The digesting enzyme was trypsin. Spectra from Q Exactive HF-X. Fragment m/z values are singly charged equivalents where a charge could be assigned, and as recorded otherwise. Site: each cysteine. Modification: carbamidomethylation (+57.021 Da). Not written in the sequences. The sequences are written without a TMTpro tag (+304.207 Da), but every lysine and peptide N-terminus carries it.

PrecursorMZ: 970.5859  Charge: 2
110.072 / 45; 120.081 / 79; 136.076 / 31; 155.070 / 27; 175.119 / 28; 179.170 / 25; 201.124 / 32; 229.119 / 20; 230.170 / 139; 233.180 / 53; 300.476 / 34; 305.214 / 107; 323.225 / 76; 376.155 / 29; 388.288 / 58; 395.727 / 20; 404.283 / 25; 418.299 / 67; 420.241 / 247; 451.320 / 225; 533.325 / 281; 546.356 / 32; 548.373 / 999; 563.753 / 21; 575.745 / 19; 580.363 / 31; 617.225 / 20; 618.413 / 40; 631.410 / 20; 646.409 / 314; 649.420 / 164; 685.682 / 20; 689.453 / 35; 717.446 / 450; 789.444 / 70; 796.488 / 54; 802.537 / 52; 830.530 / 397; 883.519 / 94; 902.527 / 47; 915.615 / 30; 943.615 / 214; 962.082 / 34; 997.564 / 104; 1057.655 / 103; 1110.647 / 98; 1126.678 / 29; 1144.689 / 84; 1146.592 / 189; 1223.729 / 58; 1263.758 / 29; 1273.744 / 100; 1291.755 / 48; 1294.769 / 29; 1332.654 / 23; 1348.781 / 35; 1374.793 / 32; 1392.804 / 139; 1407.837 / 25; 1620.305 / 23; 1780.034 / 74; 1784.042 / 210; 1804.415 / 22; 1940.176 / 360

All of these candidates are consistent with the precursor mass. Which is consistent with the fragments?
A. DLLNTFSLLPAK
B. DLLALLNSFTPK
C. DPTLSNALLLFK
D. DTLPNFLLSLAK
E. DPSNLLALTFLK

Candidate B. Number of matched b and y ions: 6 for A, 19 for B, 2 for C, 2 for D and 2 for E.

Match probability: 0.99
Explained peaks: 451.32 is y1; 548.37 is y2; 649.42 is y3; 796.49 is y4; 883.52 is y5; 997.56 is y6; 1110.65 is y7; 1223.73 is y8; 1294.77 is y9; 420.24 is b1; 533.33 is b2; 646.41 is b3; 717.45 is b4; 830.53 is b5; 943.62 is b6; 1057.66 is b7; 1144.69 is b8; 1291.76 is b9; 1392.80 is b10; 631.41 is y3-H2O; 1126.68 is b8-H2O; 1273.74 is b9-H2O; 1374.79 is b10-H2O; 618.41 is a3; 689.45 is a4; 802.54 is a5; 915.62 is a6; 1263.76 is a9; 962.08 is p-NH3^2; 1940.18 is p; 120.08 is imm. F; 305.21 is intact tag